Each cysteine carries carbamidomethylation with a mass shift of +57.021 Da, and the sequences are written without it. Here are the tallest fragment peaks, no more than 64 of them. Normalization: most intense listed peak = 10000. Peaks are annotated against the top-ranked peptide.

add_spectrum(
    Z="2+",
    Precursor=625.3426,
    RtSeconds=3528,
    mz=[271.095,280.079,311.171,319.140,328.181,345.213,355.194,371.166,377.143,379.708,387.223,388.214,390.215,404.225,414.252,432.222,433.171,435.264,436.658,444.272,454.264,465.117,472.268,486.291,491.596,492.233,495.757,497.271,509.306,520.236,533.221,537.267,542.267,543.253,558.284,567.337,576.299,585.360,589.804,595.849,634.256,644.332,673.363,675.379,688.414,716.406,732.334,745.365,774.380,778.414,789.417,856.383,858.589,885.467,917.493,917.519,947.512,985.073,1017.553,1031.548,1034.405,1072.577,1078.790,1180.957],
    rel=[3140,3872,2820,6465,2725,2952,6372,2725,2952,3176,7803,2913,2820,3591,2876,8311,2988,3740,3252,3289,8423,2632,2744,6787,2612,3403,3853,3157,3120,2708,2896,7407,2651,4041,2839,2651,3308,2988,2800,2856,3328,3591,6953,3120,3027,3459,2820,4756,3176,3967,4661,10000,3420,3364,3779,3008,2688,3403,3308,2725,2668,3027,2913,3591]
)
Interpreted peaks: 537.267 [y5]; 778.414 [y7 +LQ]; 472.268 [b5]; 585.360 [b6 +L]; 917.519 [b9 +QFG]; 1031.548 [b10 +N]; 520.236 [y5-NH3]; 355.194 [b4-H2O]; 454.264 [b5-H2O]
Assignment: VVSSVLQFGNIS, likely

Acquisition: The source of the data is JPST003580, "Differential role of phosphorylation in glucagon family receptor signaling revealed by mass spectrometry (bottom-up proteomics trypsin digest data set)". Taxon: Homo sapiens. Proteolytic enzyme: trypsin.